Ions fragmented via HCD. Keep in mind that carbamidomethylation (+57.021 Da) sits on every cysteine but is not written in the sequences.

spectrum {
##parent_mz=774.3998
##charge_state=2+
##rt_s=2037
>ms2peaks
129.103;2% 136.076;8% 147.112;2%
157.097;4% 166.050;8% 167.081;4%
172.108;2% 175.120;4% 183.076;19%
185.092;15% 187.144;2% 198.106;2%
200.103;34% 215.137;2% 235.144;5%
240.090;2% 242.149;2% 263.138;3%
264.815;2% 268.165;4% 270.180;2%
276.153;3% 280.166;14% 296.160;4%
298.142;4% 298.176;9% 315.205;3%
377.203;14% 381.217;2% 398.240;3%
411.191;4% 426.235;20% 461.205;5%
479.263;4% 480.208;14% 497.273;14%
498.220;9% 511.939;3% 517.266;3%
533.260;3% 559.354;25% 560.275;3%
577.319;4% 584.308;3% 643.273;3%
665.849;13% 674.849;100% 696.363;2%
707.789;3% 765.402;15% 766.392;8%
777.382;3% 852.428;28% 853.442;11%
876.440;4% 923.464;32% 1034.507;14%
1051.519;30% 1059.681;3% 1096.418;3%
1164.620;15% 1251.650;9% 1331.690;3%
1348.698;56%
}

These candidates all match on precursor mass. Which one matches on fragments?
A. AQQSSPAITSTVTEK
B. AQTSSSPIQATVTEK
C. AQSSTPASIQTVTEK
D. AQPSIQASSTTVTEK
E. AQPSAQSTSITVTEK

D, i.e. AQPSIQASSTTVTEK.

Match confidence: high, 99%
Annotation:
mz,ion
129.103,y1-H2O
147.112,y1
157.097,internal-PS-CO
167.081,internal-PS-H2O
172.108,a2
183.076,b2-NH3
185.092,internal-PS
200.103,b2
242.149,internal-IQ
276.153,y2
280.166,internal-PSI-H2O
298.176,internal-PSI
377.203,y3
426.235,internal-QPSI
479.263,b5-H2O
497.273,b5
517.266,y10-H2O^2
577.319,y5
665.849,y13-H2O^2
674.849,y13^2
696.363,b7
765.402,y7
852.428,y8
923.464,y9
1034.507,y10-NH3
1051.519,y10
1164.620,y11
1251.650,y12
1331.690,y13-NH3
1348.698,y13